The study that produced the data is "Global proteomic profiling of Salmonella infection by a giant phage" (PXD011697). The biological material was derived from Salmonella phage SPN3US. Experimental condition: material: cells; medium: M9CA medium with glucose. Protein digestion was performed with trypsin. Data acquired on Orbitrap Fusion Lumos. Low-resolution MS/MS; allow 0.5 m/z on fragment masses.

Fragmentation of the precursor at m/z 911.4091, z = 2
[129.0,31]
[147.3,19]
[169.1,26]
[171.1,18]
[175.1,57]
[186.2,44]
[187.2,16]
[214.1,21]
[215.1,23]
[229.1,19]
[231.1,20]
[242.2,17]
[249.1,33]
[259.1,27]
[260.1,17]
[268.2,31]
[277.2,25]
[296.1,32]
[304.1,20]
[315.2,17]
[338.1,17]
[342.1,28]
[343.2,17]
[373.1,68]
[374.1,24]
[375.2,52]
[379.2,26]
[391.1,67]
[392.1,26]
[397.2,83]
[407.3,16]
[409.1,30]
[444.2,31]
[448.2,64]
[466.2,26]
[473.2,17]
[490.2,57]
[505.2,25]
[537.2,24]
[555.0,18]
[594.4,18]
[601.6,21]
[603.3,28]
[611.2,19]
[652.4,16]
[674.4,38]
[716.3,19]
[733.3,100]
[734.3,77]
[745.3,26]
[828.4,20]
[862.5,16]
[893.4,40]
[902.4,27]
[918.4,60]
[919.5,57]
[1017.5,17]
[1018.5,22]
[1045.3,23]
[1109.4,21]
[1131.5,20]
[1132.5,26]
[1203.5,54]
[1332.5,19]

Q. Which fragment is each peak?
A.
ion	m/z
y1+ +R	175.1
y2+ +E	304.1
y3+ +A	375.2
y4+ +D	490.2
y5+ +L	603.3
y6+ +A	674.4
y7+ +A	745.3
y10+ +GC(cam)M(ox)	1109.4
b3+ +(pyro)-QAI	296.1
b4+ +T	397.2
b14+	1332.5
y4-NH3+	473.2
b4-H2O+	379.2
b5-H2O+	466.2
b6-H2O+	537.2
b12-NH3+	1131.5
a3+	268.2

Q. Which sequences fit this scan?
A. {"(pyro)-QAITSAGTGC(cam)M(ox)AALDAER": "confident"}

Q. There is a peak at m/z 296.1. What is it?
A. The ion b3+ gives the peak at m/z 296.1; it corresponds to the first 3 residues (QAI), charge 1+.

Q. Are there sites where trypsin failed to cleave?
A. Missed cleavages: none.